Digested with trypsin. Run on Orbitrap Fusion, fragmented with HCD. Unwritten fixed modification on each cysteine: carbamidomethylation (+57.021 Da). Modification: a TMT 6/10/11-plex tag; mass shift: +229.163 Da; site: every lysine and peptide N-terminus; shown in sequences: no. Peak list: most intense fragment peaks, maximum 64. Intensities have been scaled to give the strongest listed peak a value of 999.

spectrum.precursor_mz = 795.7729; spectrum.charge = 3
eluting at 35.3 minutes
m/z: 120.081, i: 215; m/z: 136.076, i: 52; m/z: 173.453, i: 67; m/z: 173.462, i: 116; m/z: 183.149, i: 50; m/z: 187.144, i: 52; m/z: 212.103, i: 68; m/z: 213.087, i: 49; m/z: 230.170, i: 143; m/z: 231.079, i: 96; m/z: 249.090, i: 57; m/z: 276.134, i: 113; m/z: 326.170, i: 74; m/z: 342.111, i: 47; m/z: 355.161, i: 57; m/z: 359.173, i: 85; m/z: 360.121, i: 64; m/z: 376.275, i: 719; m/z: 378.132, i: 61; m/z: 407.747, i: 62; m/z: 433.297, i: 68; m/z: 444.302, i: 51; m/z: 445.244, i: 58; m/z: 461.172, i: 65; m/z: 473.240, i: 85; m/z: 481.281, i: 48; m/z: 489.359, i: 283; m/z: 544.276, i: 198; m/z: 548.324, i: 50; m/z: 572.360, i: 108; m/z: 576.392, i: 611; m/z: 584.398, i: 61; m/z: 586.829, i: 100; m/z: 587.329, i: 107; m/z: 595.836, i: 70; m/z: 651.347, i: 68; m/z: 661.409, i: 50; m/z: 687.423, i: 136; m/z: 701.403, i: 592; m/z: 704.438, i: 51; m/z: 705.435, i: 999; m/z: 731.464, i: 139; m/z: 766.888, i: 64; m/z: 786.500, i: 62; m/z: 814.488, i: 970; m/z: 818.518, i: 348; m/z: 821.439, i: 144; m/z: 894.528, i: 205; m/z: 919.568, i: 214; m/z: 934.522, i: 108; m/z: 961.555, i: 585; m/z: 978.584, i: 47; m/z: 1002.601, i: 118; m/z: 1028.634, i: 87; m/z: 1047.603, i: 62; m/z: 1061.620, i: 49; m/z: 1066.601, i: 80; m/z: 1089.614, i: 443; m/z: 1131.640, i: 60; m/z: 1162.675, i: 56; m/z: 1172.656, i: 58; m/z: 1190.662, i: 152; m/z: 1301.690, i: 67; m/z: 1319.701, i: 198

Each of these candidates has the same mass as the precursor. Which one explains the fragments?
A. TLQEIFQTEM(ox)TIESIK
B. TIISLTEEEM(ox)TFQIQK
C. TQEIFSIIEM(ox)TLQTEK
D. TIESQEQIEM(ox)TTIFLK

A, TLQEIFQTEM(ox)TIESIK. Matched b and y ions stand at 15 for A, 2 for B, 2 for C and 3 for D.

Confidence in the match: 99%
Annotation: 120.08 (imm(F)) | 230.17 (whole tag) | 231.08 (int(M(ox)T-H2O)) | 249.09 (int(M(ox)T)) | 276.13 (int(FQ)) | 360.12 (int(TEM(ox)-H2O)) | 376.28 (y(1)) | 378.13 (int(TEM(ox))) | 444.30 (b(2)) | 489.36 (y(2)) | 572.36 (b(3)) | 576.39 (y(3)) | 687.42 (y(4)-H2O) | 701.40 (b(4)) | 705.44 (y(4)) | 814.49 (b(5)) | 818.52 (y(5)) | 919.57 (y(6)) | 961.56 (b(6)) | 1002.60 (y(7)-CH4SO) | 1061.62 (a(7)) | 1066.60 (y(7)) | 1089.61 (b(7)) | 1131.64 (y(8)-CH4SO) | 1172.66 (b(8)-H2O) | 1190.66 (b(8)) | 1301.69 (b(9)-H2O) | 1319.70 (b(9))